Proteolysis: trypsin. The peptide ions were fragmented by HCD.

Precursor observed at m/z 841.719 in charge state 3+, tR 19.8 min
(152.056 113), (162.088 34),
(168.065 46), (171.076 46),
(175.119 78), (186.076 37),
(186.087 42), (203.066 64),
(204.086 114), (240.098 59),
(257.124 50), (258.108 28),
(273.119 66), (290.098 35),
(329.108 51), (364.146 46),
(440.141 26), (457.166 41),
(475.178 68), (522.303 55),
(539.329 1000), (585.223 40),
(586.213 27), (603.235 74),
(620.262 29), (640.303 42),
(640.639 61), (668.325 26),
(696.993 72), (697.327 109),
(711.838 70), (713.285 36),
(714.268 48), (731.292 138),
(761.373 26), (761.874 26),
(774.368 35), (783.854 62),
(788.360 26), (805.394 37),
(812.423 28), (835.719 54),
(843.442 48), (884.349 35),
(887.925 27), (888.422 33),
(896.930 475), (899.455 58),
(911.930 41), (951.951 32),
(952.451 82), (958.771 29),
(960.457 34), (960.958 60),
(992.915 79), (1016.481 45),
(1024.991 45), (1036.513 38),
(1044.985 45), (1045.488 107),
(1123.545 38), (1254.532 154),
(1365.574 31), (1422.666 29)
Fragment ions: 175.119 y1, 539.329 y5, 812.423 y8, 899.455 y9, 1036.513 y10, 1123.545 y11, 1422.666 y14, 711.838 y14++, 761.373 y15++, 896.930 y18++, 960.958 y19++, 1024.991 y20++, 774.368 y23+++, 203.066 b2, 290.098 b3, 475.178 b5, 603.235 b6, 731.292 b7, 992.915 b20++, 522.303 y5-NH3, 887.925 y18-H2O++, 888.422 y18-NH3++, 951.951 y19-H2O++, 952.451 y19-NH3++, 1016.481 y20-NH3++, 329.108 b4-H2O, 457.166 b5-H2O, 585.223 b6-H2O, 586.213 b6-NH3, 713.285 b7-H2O, 714.268 b7-NH3, 1254.532 b13-H2O, 835.719 precursor-H2O+++, 186.087 internal GQ, 257.124 internal QQ, 273.119 internal SGQ, 761.874 y15++ iso1
ID: SDSGQQQPSSVGNQSHSASDPGPIR (0.99)
Modified residues: none
Formula: C100H159N35O42
Calculated monoisotopic mass: 2522.1382 Da
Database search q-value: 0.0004
Observed mass: 2522.135 Da
Residues whose order the peaks leave open: S1-D2, G4-Q5, P8-S10, G12-Q14, A18-D20, P21-I24